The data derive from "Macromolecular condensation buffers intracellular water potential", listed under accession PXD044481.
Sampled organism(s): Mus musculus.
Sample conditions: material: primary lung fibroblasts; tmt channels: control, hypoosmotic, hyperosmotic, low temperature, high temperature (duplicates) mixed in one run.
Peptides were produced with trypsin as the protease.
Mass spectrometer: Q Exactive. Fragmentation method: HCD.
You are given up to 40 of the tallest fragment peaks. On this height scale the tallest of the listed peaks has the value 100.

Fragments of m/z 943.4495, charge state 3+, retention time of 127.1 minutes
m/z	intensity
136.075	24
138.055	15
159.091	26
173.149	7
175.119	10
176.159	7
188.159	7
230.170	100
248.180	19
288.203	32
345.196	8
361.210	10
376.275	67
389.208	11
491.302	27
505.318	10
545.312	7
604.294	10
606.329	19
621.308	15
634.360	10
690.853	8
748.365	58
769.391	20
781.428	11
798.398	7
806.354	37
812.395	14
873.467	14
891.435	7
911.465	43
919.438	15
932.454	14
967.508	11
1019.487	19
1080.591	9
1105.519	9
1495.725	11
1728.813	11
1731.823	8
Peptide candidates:
#1 (tmt)-FEDRIPTYEDQWSYYDDK(tmt) [secure, 99%]
Calculated monoisotopic mass: 2827.3383 Da
Matched intensity: 58%
Backbone bonds with an ion: 11 of 17
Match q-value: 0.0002
Source protein: Tight junction protein 1 (Tjp1, P39447)
Residues: 1080-1097
Species: Mus musculus
Precursor neutral mass: 2827.327 Da
Peaks accounted for: y1 = 376.275 | y2 = 491.302 | y3 = 606.329 | y4 = 769.391 | y5 = 932.454 | y6 = 1019.487 | b3 = 621.308 | b4^2 = 389.208 | b9^2 = 690.853 | b10 = 1495.725 | b10^2 = 748.365 | b11^2 = 812.395 | b5-NH3 = 873.467 | imm. Y = 136.075 | imm. W = 159.091 | whole tag = 230.170
Probable second peptide in the scan: (tmt)-MNESDIWFEEK(tmt)/2 at m/z 943.47, with y2 = 505.318 | b3 = 604.294 | y3 = 634.360 | y4 = 781.428 | b5 = 806.354 | b6 = 919.438 | y5 = 967.508 | y6 = 1080.591 | b7 = 1105.519